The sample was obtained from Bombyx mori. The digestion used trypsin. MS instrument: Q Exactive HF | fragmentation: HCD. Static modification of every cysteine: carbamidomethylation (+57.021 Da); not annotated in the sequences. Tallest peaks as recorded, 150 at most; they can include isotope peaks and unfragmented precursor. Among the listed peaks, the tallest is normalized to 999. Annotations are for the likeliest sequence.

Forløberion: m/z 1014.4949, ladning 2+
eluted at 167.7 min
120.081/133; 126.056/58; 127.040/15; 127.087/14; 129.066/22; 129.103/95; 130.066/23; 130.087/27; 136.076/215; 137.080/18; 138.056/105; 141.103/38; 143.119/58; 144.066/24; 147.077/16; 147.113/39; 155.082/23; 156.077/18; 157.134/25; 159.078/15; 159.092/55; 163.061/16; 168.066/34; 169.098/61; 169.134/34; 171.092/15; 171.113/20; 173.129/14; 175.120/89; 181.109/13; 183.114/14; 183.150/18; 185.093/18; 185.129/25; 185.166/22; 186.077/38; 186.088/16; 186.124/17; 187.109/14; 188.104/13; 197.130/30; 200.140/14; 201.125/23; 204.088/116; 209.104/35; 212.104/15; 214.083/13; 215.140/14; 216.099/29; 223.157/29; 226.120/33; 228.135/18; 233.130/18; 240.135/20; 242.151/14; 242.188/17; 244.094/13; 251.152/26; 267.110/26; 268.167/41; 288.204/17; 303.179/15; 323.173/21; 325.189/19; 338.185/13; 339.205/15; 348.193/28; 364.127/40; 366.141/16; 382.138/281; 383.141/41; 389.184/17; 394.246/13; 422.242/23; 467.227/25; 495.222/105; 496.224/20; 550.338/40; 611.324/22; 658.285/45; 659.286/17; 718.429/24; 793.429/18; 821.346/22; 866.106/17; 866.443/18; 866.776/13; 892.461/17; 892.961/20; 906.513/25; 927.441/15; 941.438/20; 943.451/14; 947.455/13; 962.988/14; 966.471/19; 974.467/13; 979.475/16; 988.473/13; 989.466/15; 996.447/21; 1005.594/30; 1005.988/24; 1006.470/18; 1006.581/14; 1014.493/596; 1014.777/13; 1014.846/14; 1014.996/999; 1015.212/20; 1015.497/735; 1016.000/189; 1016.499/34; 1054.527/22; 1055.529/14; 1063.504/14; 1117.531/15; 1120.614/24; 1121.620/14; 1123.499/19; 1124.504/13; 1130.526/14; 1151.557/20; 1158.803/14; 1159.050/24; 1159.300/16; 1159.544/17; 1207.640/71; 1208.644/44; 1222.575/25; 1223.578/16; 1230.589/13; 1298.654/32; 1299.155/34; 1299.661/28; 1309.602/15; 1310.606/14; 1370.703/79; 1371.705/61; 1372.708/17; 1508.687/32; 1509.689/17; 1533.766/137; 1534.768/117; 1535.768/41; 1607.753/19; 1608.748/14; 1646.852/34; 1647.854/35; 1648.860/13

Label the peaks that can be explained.
175.120 -> y1+, 338.185 -> y2+, 550.338 -> y4+, 793.429 -> y6+, 906.513 -> y7+, 1120.614 -> y9+, 1207.640 -> y10+, 1370.703 -> y11+, 1533.766 -> y12+, 1646.852 -> y13+, 892.461 -> y14++, 382.138 -> b3+, 495.222 -> b4+, 658.285 -> b5+, 821.346 -> b6+, 927.441 -> b15++, 364.127 -> b3-H2O+, 467.227 -> a4+, 1005.988 -> parent-NH3++, 1014.493 -> parent++, 136.076 -> immonium Y, 137.080 -> immonium Y M+1, 383.141 -> b3+ M+1, 496.224 -> b4+ M+1, 659.286 -> b5+ M+1, 892.961 -> y14++ M+1, 1014.996 -> parent++ M+1, 1015.497 -> parent++ M+2, 1016.000 -> parent++ M+3, 1121.620 -> y9+ M+1, 1208.644 -> y10+ M+1, 1371.705 -> y11+ M+1, 1372.708 -> y11+ M+2, 1534.768 -> y12+ M+1, 1535.768 -> y12+ M+2, 1647.854 -> y13+ M+1, 1648.860 -> y13+ M+2

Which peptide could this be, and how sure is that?
DEHIYYSDVLQDVIYR
Estimated probability: 0.99

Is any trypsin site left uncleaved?
None.